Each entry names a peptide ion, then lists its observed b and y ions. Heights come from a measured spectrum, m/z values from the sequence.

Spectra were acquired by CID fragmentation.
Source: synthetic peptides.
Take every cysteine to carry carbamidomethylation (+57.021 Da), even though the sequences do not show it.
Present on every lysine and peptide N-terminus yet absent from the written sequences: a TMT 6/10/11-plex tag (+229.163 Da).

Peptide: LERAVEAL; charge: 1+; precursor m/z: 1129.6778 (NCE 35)
927.546[100%] b6
658.388[30%] y6
998.583[29%] b7
628.398[13%] b3
798.503[11%] b5
472.297[8%] b2
699.435[5%] b4
787.431[3%] y7
343.254[2%] b1

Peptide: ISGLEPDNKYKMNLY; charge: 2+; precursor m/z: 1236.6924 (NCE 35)
1055.557[100%] b8
1089.613[74%] b13 2+
941.514[69%] b7
1146.156[68%] b14 2+
1531.871[65%] y8
729.434[60%] b5
1743.950[48%] y10
872.479[39%] y10 2+
967.072[33%] b11 2+
766.439[30%] y8 2+
1032.592[22%] b12 2+
1065.569[21%] y14 2+
600.392[20%] b4
897.507[14%] y5
487.308[13%] b3
1022.053[12%] y13 2+
1060.570[9%] y6
430.286[6%] b2
1412.815[6%] b9
1872.993[6%] y11
937.000[5%] y11 2+
1417.828[5%] y7
1575.878[5%] b10
826.487[4%] b6
993.542[4%] y12 2+
706.911[2%] b9 2+
709.418[2%] y7 2+
788.443[2%] b10 2+
1646.898[2%] y9
343.254[1%] b1

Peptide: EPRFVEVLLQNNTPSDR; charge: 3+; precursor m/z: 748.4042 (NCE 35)
943.000[100%] y16 2+
1035.047[67%] b16 2+
1044.507[55%] y9
600.353[52%] b8 2+
720.924[52%] b10 2+
656.895[50%] b9 2+
834.967[29%] b12 2+
359.213[26%] b1
543.811[26%] b7 2+
885.491[26%] b13 2+
934.017[26%] b14 2+
494.277[24%] b6 2+
803.364[24%] y7
931.423[24%] y8
474.231[21%] y4
689.321[17%] y6
575.278[12%] y5
777.946[12%] b11 2+
1199.699[10%] b8
858.503[7%] b5
987.546[7%] b6
1086.615[7%] b7
1157.591[7%] y10
1256.659[7%] y11
1312.783[7%] b9
306.687[5%] b3 2+
377.178[5%] y3
612.367[5%] b3
894.474[5%] y15 2+
429.755[2%] b5 2+
456.266[2%] b2
522.757[2%] y9 2+
628.833[2%] y11 2+
693.355[2%] y12 2+
816.423[2%] y14 2+
977.533[2%] b15 2+

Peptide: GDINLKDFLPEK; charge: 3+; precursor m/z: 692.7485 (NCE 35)
607.861[100%] b7 2+
737.937[61%] b9 2+
602.371[60%] y3
862.524[24%] y5
724.450[23%] y8 2+
838.013[21%] y10 2+
681.395[16%] b8 2+
376.276[14%] y1
402.219[14%] b2
715.455[11%] y4
550.347[10%] b6 2+
667.908[8%] y7 2+
850.985[7%] b11 2+
781.471[6%] y9 2+
977.551[5%] y6
505.318[3%] y2
515.303[3%] b3
629.346[3%] b4
742.430[3%] b5
1474.867[2%] b9
786.464[1%] b10 2+

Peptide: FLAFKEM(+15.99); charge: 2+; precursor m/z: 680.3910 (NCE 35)
597.868[100%] b6 2+
533.347[48%] b5 2+
377.239[42%] b1
490.323[42%] b2
652.354[38%] y3
561.360[37%] b3
870.459[29%] y5
983.543[22%] y6
799.422[21%] y4
708.428[15%] b4
492.275[2%] y6 2+
1065.686[2%] b5
1194.729[2%] b6

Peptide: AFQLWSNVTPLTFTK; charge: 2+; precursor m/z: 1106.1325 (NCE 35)
935.576[100%] y6
1036.624[58%] y7
1276.689[45%] b9
1336.767[41%] y10
1175.641[40%] b8
689.418[38%] b4
576.334[35%] b3
875.498[31%] b5
1076.573[30%] b7
1522.847[27%] y11
725.440[20%] y4
1249.735[19%] y9
962.530[16%] b6
624.392[14%] y3
1135.692[13%] y8
376.276[10%] y1
448.276[10%] b2
1635.931[10%] y12
477.323[9%] y2
1486.826[6%] b11
1587.873[5%] b12
625.371[4%] y9 2+
1835.989[4%] b14
1763.989[3%] y13
1911.058[3%] y14
761.927[2%] y11 2+
818.469[2%] y12 2+
838.524[2%] y5
882.498[2%] y13 2+
1734.942[2%] b13

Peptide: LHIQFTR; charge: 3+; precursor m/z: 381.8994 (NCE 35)
480.313[100%] b2
423.235[62%] y3
551.294[56%] y4
332.692[31%] y5 2+
361.232[24%] b4 2+
240.660[18%] b2 2+
593.397[12%] b3
343.254[11%] b1
297.202[9%] b3 2+
276.167[7%] y2
664.378[7%] y5
175.119[4%] y1
434.766[3%] b5 2+
401.222[2%] y6 2+

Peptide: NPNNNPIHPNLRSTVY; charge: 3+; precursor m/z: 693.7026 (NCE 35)
949.510[100%] y8
783.395[47%] b5
993.531[45%] b7
1086.569[39%] y9
565.799[38%] b8 2+
543.788[30%] y9 2+
648.857[19%] y11 2+
600.330[16%] y10 2+
669.352[12%] b4
344.213[10%] b1
868.447[8%] y15 2+
555.309[7%] b3
369.711[5%] y6 2+
671.347[4%] b10 2+
852.457[4%] y7
475.259[3%] y8 2+
738.414[3%] y6
899.979[3%] b14 2+
1296.706[3%] y11
441.266[2%] b2
614.325[2%] b9 2+
625.330[2%] y5
705.878[2%] y12 2+
805.939[1%] b12 2+
880.447[1%] b6
1130.590[1%] b8
1199.653[1%] y10